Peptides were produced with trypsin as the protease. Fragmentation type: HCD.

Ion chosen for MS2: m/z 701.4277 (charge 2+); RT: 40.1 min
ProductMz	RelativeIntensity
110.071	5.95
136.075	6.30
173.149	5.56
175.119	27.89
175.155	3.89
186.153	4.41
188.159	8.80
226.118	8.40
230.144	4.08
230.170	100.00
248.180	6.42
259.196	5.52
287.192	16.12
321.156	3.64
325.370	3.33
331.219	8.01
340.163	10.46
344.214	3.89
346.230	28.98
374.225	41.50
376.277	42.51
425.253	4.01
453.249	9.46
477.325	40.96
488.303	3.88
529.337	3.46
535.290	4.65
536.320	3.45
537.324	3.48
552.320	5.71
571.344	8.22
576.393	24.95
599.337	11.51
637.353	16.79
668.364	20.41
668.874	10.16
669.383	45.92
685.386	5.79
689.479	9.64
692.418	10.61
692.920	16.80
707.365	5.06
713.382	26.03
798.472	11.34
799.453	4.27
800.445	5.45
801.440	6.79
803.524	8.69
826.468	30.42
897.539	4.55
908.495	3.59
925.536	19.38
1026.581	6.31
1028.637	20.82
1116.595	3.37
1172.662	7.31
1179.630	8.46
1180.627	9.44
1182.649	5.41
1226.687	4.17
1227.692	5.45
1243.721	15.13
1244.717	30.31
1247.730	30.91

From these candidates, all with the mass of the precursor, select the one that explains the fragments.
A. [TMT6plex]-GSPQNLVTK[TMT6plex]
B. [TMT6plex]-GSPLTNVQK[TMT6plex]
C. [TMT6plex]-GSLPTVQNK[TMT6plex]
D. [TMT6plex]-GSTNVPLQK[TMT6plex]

Candidate A. Matching b and y ions: 13 for A, 6 for B, 5 for C and 5 for D.

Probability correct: 99%
Matched peaks:
mz,ion
376.277,y1
477.325,y2
576.393,y3
689.479,y4
803.524,y5
1028.637,y7
287.192,b1
374.225,b2
599.337,b4
713.382,b5
826.468,b6
925.536,b7
1026.581,b8
259.196,a1
346.230,a2
571.344,a4
685.386,a5
798.472,a6
897.539,a7
692.418,precursor-H2O 2+
692.920,precursor-NH3 2+
226.118,int(PQ)
340.163,int(PQN)
453.249,int(PQNL)
552.320,int(PQNLV)
230.170,whole tag